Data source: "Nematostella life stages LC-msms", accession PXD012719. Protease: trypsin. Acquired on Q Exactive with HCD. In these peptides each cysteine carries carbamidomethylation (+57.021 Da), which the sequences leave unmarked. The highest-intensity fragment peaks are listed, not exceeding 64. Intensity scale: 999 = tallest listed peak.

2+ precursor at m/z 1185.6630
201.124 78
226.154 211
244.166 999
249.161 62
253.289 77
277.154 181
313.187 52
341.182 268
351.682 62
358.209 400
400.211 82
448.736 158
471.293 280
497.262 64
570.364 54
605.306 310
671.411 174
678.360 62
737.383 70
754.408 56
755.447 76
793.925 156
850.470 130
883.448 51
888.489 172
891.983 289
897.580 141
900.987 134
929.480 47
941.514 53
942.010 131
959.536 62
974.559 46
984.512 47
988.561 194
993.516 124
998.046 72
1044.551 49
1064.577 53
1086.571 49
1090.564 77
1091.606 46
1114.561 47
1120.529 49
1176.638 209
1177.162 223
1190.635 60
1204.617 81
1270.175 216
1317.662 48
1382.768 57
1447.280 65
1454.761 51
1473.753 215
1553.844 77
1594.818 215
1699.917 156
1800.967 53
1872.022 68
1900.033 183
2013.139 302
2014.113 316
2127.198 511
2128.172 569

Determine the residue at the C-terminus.
Lysine, written K.

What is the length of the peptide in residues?
The peptide has 21 residues.

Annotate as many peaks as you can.
244.166 y_2 +PK, 358.209 y_3 +N, 471.293 y_4 +L, 570.364 y_5 +V, 671.411 y_6 +T, 897.580 y_8 +LL, 1382.768 y_12, 998.046 y_18 2+, 277.154 b_2 +YI, 988.561 b_9, 1473.753 b_13, 737.383 b_13 2+, 793.925 b_14 2+ +L, 1699.917 b_15 +L, 850.470 b_15 2+, 1800.967 b_16 +T, 900.987 b_16 2+, 1900.033 b_17 +V, 2013.139 b_18 +L, 2127.198 b_19 +N, 226.154 y_2-H2O, 341.182 y_3-NH3, 891.983 b_16-H2O 2+, 941.514 b_17-H2O 2+, 942.010 b_17-NH3 2+, 249.161 a_2, 1176.638 prec-H2O 2+, 1177.162 prec-NH3 2+, 201.124 internal TV

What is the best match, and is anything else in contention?
YIVSQGAIRPLCDLLTVLNPK
Reliability: 99%
Other possibilities: none

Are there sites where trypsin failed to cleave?
Missed sites: 0.

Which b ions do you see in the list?
b2, b9, b13, b14, b15, b16, b17, b18 and b19.

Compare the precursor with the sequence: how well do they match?
The m/z should be 1185.6643 in theory, so the error is -1.1 ppm.